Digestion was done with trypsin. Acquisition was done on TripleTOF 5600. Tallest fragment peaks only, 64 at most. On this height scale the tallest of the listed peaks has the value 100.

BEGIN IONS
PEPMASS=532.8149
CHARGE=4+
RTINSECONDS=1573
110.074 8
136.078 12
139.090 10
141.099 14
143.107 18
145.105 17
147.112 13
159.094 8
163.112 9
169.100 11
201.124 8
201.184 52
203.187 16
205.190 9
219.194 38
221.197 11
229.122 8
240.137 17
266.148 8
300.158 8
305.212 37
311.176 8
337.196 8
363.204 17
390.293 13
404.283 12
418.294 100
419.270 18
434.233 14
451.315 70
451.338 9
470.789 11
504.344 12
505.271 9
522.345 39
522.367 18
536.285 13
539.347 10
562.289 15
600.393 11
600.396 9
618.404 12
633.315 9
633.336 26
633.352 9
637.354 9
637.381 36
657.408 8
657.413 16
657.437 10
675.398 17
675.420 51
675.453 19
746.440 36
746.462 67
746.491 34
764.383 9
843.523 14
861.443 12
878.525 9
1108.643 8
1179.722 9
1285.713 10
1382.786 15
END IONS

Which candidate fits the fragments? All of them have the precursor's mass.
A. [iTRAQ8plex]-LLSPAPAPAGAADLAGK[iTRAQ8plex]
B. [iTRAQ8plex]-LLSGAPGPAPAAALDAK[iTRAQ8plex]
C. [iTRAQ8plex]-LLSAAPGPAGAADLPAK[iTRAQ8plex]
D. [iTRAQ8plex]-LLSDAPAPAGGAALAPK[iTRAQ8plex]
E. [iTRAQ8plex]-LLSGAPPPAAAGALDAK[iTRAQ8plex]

Answer: E
The b and y ions that match come to 5 for A, 8 for B, 4 for C, 3 for D and 10 for E.

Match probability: 99%
What each peak is: int APP at 266.148, intact tag at 305.212, a1 at 390.293, b1 at 418.294, y1 at 451.315, y2-H2O at 504.344, int PPPAAA at 505.271, y2 at 522.345, b3-H2O at 600.396, b3 at 618.404, y3 at 637.381, b4-H2O at 657.413, b4 at 675.420, b5 at 746.462, b6 at 843.523, y6 at 878.525, b9 at 1108.643, b10 at 1179.722, y11 at 1285.713, y12 at 1382.786